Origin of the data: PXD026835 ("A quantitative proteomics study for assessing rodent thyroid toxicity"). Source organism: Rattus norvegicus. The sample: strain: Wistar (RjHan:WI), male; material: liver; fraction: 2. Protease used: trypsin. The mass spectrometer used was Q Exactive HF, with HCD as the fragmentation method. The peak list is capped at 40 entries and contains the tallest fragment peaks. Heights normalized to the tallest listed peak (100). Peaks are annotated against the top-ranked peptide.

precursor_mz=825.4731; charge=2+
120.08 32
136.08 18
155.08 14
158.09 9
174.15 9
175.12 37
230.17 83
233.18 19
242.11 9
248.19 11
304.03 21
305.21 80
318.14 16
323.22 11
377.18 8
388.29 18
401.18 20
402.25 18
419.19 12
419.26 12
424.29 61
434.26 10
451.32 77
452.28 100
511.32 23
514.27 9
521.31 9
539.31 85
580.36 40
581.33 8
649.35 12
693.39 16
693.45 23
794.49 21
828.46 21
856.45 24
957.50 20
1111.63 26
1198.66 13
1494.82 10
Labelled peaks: [(451.32, "y1"), (580.36, "y2"), (693.45, "y3"), (794.49, "y4"), (1111.63, "y7"), (1198.66, "y8"), (452.28, "b1"), (539.31, "b2"), (693.39, "b4"), (856.45, "b5"), (957.50, "b6"), (521.31, "b2-H2O"), (424.29, "a1"), (511.32, "a2"), (828.46, "a5"), (155.08, "PG internal"), (242.11, "SPG internal"), (318.14, "PGY internal"), (419.19, "PGYT internal"), (120.08, "imm F"), (136.08, "imm Y"), (305.21, "whole tag")]
First choice: (+304.21)-FSPGYTIEK(+304.21)
Certainty: near certain, 99%
Elemental formula: C65[13C]14H122N12[15N]4O21 | Monoisotopic mass: 1648.9322 Da | Cleavages seen: 7 of 8 | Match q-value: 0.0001 | Taxon: Rattus norvegicus | Precursor neutral mass: 1648.932 Da